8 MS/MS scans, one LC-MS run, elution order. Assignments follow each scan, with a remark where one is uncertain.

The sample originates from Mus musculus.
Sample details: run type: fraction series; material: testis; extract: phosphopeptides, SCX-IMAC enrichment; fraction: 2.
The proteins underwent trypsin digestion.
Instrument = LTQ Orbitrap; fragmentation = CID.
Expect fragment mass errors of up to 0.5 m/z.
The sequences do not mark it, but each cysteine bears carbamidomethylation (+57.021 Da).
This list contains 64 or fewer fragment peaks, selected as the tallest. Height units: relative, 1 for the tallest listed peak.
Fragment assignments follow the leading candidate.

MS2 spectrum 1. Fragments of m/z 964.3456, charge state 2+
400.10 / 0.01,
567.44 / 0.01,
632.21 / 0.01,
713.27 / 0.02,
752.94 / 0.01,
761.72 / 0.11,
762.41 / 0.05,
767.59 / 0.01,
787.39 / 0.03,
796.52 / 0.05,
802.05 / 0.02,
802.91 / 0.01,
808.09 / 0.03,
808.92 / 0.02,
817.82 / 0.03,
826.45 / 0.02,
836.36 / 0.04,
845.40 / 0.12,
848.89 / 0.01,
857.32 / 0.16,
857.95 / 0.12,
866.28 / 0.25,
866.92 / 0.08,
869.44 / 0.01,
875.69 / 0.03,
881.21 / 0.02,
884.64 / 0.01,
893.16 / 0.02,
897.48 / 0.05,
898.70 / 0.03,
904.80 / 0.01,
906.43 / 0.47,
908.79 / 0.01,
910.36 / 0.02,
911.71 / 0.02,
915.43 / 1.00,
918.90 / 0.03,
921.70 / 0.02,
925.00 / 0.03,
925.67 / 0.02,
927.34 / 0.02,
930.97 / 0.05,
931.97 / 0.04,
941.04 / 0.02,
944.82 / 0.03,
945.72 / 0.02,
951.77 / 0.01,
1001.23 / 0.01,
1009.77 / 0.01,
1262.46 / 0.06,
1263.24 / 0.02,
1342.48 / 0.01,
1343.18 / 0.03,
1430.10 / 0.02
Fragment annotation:
1262.46: y(10)
761.72: y(12)(2+) +PY
845.40: y(13)(2+) +S[Phospho]
796.52: y(13)-H3PO4(2+)
915.43: parent-H3PO4(2+)
Peptide candidates:
  S[Phospho]AS[Phospho]PYPTHCLSS[Phospho]PQR | 85%
  S[Phospho]AS[Phospho]PYPTHCLS[Phospho]SPQR | 10%
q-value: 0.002 | Protein match: Zinc finger CCCH domain-containing protein 13 (Zc3h13, E9Q784) | Protein positions: 369-383 | Taxon: Mus musculus | Precursor neutral mass: 1926.677 Da

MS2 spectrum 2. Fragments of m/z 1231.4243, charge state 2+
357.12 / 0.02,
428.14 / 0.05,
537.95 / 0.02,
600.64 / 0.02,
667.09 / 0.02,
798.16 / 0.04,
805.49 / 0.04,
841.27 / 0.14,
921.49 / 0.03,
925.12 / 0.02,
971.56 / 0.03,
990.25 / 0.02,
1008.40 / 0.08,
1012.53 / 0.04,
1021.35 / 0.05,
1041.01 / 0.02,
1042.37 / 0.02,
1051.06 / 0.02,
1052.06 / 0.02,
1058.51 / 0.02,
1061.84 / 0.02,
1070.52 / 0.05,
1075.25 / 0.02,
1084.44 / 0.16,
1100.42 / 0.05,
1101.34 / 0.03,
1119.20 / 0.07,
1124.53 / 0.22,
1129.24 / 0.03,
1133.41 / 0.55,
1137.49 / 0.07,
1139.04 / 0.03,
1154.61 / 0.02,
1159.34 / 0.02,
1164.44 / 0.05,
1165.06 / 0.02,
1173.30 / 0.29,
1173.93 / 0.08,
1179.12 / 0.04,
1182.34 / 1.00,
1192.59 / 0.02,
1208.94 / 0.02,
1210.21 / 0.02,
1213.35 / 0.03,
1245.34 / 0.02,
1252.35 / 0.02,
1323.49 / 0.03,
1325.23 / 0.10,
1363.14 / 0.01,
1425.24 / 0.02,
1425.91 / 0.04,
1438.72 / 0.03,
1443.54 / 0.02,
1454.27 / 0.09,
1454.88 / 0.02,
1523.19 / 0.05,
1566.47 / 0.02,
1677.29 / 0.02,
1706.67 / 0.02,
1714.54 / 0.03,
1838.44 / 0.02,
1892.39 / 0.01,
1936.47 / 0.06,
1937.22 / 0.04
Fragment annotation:
357.12: y(3) +PLK
428.14: y(4) +A
841.27: y(9)
1008.40: y(10) +S[Phospho]
1137.49: y(11) +E
1252.35: y(12) +D
1323.49: y(13) +A
971.56: y(18)(2+)
1210.21: b(10)
1325.23: b(11) +D
1454.27: b(12) +E
1070.52: y(20)-H3PO4(2+)
537.95: b(5)-H3PO4
667.09: b(6)-H3PO4
798.16: b(7)-H3PO4
1523.19: b(13)-H3PO4
1677.29: b(15)-H3PO4
1936.47: b(18)-H3PO4
1182.34: parent-H3PO4(2+)
Peptide candidates:
  S[Phospho]GS[Phospho]EDEMKDADES[Phospho]PGSGDAPLK | 65%
  S[Phospho]GS[Phospho]EDEMKDADESPGS[Phospho]GDAPLK | 25%
Protein match: Calmegin (Clgn, P52194) | Protein positions: 580-601 | Taxon: Mus musculus | Precursor neutral mass: 2460.834 Da

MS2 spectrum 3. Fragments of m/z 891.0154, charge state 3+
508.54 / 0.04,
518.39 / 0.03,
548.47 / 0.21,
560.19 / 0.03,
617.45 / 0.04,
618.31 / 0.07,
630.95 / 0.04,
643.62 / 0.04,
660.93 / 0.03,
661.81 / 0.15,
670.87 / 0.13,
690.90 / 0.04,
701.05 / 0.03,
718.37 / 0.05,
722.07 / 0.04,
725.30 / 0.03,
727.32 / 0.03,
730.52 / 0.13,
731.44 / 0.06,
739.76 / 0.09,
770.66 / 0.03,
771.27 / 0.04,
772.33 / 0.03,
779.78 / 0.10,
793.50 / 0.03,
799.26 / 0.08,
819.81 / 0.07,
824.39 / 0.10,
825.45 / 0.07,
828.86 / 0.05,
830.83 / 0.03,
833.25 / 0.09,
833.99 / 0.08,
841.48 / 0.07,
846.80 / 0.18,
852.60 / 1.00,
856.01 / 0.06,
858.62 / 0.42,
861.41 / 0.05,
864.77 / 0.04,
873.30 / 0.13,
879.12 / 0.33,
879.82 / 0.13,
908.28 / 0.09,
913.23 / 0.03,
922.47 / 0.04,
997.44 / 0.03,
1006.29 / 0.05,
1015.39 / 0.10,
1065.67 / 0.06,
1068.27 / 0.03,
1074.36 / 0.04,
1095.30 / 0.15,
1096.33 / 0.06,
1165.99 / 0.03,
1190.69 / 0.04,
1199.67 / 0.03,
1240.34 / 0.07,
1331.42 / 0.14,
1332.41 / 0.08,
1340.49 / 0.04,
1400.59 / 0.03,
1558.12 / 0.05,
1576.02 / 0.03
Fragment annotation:
518.39: y(4)
730.52: y(6) +PD
1095.30: y(9) +PTS[Phospho]
548.47: y(9)(2+)
1340.49: y(12) +SGT
670.87: y(12)(2+)
727.32: y(13)(2+) +I
833.25: y(15)(2+) +PD
1074.36: y(19)(2+)
725.30: b(6)
1006.29: b(8) +S[Phospho]N
1331.42: b(11) +PDI
799.26: y(7)-H3PO4
997.44: y(9)-H3PO4
661.81: y(12)-H2O(2+)
824.39: y(15)-H2O(2+)
841.48: y(16)-H3PO4(2+)
908.28: b(8)-H3PO4
617.45: b(11)-H3PO4(2+)
660.93: b(12)-H3PO4(2+)
739.76: b(14)-H3PO4(2+)
779.78: b(14)-H2O(2+)
922.47: b(17)-H3PO4(2+)
879.12: b(16)-H2O(2+) or y(7)-H2O
858.62: parent-H3PO4(3+)
731.44: y(6) 13C
1096.33: y(9) 13C
1332.41: b(11) 13C
Peptide candidates:
  SRS[Phospho]LSNS[Phospho]NPDISGTPTS[Phospho]PDDEVR | 10%
  S[Phospho]RSLSNS[Phospho]NPDISGTPTS[Phospho]PDDEVR | 10%
  SRS[Phospho]LSNS[Phospho]NPDISGT[Phospho]PTSPDDEVR | 5%
  SRSLS[Phospho]NS[Phospho]NPDISGTPTS[Phospho]PDDEVR | 5%
Precursor neutral mass: 2670.024 Da

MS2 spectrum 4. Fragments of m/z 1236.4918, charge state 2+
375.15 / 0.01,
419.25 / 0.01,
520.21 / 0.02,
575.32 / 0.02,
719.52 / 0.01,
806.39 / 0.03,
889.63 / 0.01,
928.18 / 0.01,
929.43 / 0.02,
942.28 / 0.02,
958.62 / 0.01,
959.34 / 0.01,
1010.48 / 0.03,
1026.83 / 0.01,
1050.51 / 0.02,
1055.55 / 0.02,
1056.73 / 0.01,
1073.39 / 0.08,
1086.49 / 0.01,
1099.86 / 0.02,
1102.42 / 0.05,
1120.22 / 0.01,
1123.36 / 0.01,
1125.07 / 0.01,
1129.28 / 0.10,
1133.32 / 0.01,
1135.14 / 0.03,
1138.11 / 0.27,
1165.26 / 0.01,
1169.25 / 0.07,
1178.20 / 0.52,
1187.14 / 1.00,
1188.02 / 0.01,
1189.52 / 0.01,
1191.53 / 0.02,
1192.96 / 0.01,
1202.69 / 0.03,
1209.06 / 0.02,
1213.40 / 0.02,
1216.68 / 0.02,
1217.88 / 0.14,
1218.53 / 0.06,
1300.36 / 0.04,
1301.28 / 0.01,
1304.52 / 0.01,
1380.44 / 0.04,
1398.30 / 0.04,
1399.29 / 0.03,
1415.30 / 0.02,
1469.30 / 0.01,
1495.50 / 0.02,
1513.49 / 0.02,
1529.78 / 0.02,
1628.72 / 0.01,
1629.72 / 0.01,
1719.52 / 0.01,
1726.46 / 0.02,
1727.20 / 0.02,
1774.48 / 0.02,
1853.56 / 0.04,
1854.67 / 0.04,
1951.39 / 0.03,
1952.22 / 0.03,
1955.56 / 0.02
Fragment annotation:
575.32: y(5)
806.39: y(8) +SGS
1102.42: y(10) +S[Phospho]E
1398.30: y(12) +S[Phospho]E
1513.49: y(13) +D
1726.46: y(15) +NV
1073.39: b(10)
1300.36: y(12)-H3PO4
1380.44: y(12)-H2O
1415.30: y(13)-H3PO4
1628.72: y(15)-H3PO4
1853.56: y(17)-H3PO4
1135.14: y(20)-H2O(2+)
1955.56: a(18)
1187.14: parent-H3PO4(2+)
1301.28: y(12)-H3PO4 13C
1399.29: y(12) 13C
1629.72: y(15)-H3PO4 13C
Peptide candidates:
  SPAYTPQNVDS[Phospho]ES[Phospho]ESGSSIAER at M+1 | 70%
  SPAYTPQNVDS[Phospho]ESES[Phospho]GSSIAER at M+1 | 15%
  SPAYTPQNVDSES[Phospho]ES[Phospho]GSSIAER at M+1 | 5%
Protein match: Mediator of RNA polymerase II transcription subunit 1 (Med1, Q925J9) | Protein positions: 1455-1476 | Taxon: Mus musculus | Precursor neutral mass: 2470.969 Da (M+1 peak)

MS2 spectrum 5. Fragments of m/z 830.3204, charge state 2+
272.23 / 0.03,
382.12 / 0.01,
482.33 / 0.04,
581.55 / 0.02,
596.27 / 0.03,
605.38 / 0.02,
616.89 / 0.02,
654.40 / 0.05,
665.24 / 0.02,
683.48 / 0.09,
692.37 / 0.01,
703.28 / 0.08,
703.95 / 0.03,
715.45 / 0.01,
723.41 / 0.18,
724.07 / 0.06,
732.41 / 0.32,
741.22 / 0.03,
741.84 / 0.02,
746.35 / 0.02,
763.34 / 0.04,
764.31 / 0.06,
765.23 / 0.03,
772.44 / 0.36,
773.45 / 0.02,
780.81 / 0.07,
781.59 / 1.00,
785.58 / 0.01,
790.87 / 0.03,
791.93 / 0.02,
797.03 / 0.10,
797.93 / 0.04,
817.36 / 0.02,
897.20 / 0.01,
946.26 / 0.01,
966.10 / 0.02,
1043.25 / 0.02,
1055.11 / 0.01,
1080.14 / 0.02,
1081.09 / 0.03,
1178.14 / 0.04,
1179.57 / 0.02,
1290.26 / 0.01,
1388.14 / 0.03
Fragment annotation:
272.23: y(2) +PR
482.33: y(4) +PL
596.27: y(5) +N
763.34: y(6) +S[Phospho]
1043.25: y(8) +S[Phospho]L
703.28: y(11)(2+) +PQH
897.20: b(7)
1178.14: b(9) +S[Phospho]N
665.24: y(6)-H3PO4
654.40: y(11)-H3PO4(2+)
382.12: b(4)-H3PO4
966.10: b(8)-H3PO4
1080.14: b(9)-H3PO4
781.59: parent-H3PO4(2+)
Peptide candidates:
  SS[Phospho]PQHS[Phospho]LS[Phospho]NPLPR | 75%
  S[Phospho]SPQHS[Phospho]LS[Phospho]NPLPR | 20%
Protein match: Isoform 2 of Serine/threonine-protein kinase tousled-like 2 (Tlk2, O55047-2) | Protein positions: 110-122 | Taxon: Mus musculus | Precursor neutral mass: 1658.626 Da

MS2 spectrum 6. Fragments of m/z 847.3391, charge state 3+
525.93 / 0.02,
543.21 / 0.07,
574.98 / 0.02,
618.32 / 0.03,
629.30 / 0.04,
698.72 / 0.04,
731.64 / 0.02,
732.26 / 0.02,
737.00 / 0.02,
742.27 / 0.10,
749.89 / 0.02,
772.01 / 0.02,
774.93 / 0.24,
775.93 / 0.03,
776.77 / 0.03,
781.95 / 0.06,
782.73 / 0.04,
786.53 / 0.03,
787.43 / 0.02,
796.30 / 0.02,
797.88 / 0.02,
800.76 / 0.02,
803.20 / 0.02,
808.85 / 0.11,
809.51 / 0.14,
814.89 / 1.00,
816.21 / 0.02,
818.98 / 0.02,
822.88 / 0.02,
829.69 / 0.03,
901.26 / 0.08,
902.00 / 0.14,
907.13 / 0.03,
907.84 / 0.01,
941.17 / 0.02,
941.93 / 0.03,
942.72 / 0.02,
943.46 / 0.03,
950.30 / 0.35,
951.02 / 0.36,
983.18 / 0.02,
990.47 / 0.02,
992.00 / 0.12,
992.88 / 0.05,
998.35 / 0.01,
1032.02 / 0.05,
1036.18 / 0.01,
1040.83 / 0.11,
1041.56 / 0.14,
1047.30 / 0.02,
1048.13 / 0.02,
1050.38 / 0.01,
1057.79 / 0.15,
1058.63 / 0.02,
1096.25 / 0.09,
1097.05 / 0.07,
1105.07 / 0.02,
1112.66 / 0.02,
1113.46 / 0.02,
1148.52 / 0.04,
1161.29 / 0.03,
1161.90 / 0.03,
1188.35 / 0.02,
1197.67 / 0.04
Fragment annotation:
629.30: y(5)
618.32: y(10)(2+)
902.00: y(15)(2+)
1040.83: y(17)(2+) +T[Phospho]P
1105.07: y(18)(2+) +Q
774.93: y(19)(3+) +L
808.85: b(14)(2+)
1197.67: b(20)(2+)
992.00: y(17)-H3PO4(2+)
1112.66: y(19)-H3PO4(2+)
742.27: y(19)-H3PO4(3+)
543.21: b(5)-H3PO4
950.30: b(8) or y(16)(2+)
1096.25: y(18)-H2O(2+) or y(18)-NH3(2+)
814.89: parent-H3PO4(3+)
Peptide candidates:
  SMLQT[Phospho]PPDQNLSGS[Phospho]KS[Phospho]PCPQK | 60%
  SMLQT[Phospho]PPDQNLS[Phospho]GSKS[Phospho]PCPQK | 20%
  SMLQTPPDQNLS[Phospho]GS[Phospho]KS[Phospho]PCPQK | 5%
Protein match: Serine/arginine repetitive matrix protein 2 (Srrm2, Q8BTI8) | Protein positions: 969-989 | Taxon: Mus musculus | Precursor neutral mass: 2538.995 Da

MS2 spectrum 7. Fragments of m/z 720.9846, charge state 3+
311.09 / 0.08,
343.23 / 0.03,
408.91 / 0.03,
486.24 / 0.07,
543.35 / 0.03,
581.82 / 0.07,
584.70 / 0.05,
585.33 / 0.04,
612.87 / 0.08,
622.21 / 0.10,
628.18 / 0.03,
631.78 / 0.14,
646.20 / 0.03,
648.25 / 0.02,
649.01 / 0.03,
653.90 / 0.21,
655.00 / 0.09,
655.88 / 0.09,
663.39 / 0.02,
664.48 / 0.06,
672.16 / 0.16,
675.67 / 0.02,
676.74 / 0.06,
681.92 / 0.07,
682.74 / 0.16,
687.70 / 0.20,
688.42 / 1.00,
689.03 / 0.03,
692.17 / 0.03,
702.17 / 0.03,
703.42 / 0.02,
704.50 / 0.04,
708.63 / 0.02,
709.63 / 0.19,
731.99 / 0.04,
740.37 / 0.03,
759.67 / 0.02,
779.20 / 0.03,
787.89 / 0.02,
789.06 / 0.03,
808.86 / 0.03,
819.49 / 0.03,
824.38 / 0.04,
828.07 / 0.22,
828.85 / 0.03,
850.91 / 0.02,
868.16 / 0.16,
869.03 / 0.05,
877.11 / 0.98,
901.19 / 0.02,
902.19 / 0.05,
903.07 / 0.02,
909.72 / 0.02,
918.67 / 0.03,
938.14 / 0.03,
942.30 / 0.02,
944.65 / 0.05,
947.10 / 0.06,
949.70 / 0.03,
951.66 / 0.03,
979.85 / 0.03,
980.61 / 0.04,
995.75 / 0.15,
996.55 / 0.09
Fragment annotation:
486.24: y(4)
824.38: y(7) +NGS[Phospho]
581.82: y(10)(2+) +PIK
672.16: y(11)(2+) +T[Phospho]
877.11: y(15)(2+)
995.75: y(17)(2+) +GT[Phospho]
828.07: y(15)-H3PO4(2+)
868.16: y(15)-H2O(2+)
631.78: y(17)-H3PO4(3+)
311.09: b(4)-H3PO4
901.19: b(9)-H3PO4
688.42: parent-H3PO4(3+)
Peptide candidates:
  GIGT[Phospho]PPNTT[Phospho]PIKNGS[Phospho]PEIK | 85%
  GIGT[Phospho]PPNT[Phospho]TPIKNGS[Phospho]PEIK | 10%
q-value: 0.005 | Protein match: Histone-lysine N-methyltransferase NSD2 (Nsd2, Q8BVE8) | Protein positions: 107-125 | Taxon: Mus musculus | Precursor neutral mass: 2159.932 Da

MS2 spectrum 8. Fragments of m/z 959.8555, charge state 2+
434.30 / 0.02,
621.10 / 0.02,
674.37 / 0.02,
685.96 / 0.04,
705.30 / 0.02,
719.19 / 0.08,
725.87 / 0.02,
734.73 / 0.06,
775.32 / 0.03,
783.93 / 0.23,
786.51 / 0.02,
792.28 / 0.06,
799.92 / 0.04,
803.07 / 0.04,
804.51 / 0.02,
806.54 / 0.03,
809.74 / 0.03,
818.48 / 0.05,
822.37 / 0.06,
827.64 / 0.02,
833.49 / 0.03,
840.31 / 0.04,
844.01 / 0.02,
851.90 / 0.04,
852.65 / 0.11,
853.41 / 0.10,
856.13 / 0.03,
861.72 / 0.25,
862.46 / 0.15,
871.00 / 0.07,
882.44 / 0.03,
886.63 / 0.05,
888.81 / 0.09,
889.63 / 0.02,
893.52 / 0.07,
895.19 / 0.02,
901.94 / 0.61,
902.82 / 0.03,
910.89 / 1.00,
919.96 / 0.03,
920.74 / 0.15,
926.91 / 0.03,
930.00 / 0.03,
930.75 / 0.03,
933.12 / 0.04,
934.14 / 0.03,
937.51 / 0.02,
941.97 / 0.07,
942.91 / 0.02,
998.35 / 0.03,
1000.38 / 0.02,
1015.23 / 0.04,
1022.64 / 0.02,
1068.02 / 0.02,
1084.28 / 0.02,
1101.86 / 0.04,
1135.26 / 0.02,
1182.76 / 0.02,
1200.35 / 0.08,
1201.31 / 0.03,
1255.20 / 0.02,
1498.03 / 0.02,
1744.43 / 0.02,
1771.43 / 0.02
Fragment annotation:
434.30: y(3) +CVR
803.07: y(6) +S[Phospho]AM
1200.35: y(9) +S[Phospho]ET
783.93: y(12)(2+) +PRI
719.19: b(6)
1744.43: b(14)
705.30: y(6)-H3PO4
882.44: y(14)-H3PO4(2+)
621.10: b(6)-H3PO4
998.35: b(8)-NH3
910.89: parent-H3PO4(2+)
1201.31: y(9) 13C
Peptide candidates:
  GQS[Phospho]PRIS[Phospho]ETS[Phospho]AMCVR | 75%
  GQS[Phospho]PRISET[Phospho]S[Phospho]AMCVR | 20%
  GQS[Phospho]PRIS[Phospho]ET[Phospho]SAMCVR | 5%
Protein match: Synaptonemal complex protein 2 (Sycp2, Q9CUU3) | Protein positions: 1138-1152 | Taxon: Mus musculus | Precursor neutral mass: 1917.696 Da